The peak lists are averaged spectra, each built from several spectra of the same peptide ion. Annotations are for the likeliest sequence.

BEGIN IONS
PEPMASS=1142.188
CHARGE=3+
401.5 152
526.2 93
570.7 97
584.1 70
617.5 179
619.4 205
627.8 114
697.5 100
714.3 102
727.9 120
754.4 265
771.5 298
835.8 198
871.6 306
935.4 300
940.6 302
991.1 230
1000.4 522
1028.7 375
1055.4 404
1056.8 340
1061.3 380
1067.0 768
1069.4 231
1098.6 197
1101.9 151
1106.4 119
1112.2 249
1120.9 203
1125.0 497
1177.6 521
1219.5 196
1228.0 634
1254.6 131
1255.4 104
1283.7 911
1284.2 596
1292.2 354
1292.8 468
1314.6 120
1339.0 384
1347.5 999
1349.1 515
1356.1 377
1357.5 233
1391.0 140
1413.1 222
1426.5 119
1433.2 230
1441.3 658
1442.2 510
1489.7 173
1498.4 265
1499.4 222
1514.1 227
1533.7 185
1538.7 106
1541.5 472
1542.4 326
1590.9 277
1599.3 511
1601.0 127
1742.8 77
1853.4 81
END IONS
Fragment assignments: 1441.3 y26++, 1228.0 y22++, 1000.4 y18++, 1177.6 y21++, 1599.3 y29++, 1541.5 y14 or y28++, 1356.1 y24++, 1292.2 y23++, 1056.8 y19++, 871.6 y16++, 940.6 y8, 935.4 y17++, 771.5 y14++, 1498.4 y27++, 754.4 y6, 1069.4 y9, 991.1 y18-H2O++, 1413.1 y25++, 1120.9 y20++, 835.8 y15++, 617.5 y5, 1254.6 y11, 727.9 y13++, 1426.5 b13, 627.8 y11++, 1538.7 b14-NH3, 1255.4 y11 isotope, 714.3 b7, 570.7 y10++, 526.2 b5-H2O, 584.1 b6-NH3
Proposed sequence: NIDSNGLQQTNQIEQAESSLNAEADHSEPER - 99%
PTMs: none; Molecular formula: C137H218N44O59; Monoisotopic mass: 3423.5411 Da; Protein match: Phosphatidylethanolamine N-methyltransferase (cho2, O74787); Residues: 38-68; Stretches of unproven order: N1-I2, D3-S4, S19-L20, A24-D25, S27-R31

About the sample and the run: Species of origin: Schizosaccharomyces pombe. Fragmentation type: CID. Fragment tolerance: 0.5 m/z.